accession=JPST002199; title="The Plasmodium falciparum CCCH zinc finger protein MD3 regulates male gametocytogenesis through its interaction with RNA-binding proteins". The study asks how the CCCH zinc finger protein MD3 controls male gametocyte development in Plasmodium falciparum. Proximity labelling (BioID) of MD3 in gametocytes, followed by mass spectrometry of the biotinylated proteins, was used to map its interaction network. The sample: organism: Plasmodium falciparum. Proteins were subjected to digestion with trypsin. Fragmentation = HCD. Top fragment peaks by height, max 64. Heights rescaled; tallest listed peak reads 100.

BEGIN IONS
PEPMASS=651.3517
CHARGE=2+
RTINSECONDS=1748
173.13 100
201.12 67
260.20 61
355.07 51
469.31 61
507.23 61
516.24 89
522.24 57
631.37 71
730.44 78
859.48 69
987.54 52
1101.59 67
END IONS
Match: VTNQEVEEIIK
Est. probability: 99%
Formula: C56H96N14O21
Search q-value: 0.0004
Precursor neutral mass: 1300.689 Da
Residues the ladder does not order: V1-T2, E7-I9, I10-K11
Marked peaks: 260.20 (y2); 631.37 (y5); 730.44 (y6); 859.48 (y7); 987.54 (y8); 1101.59 (y9); 201.12 (b2); 173.13 (a2)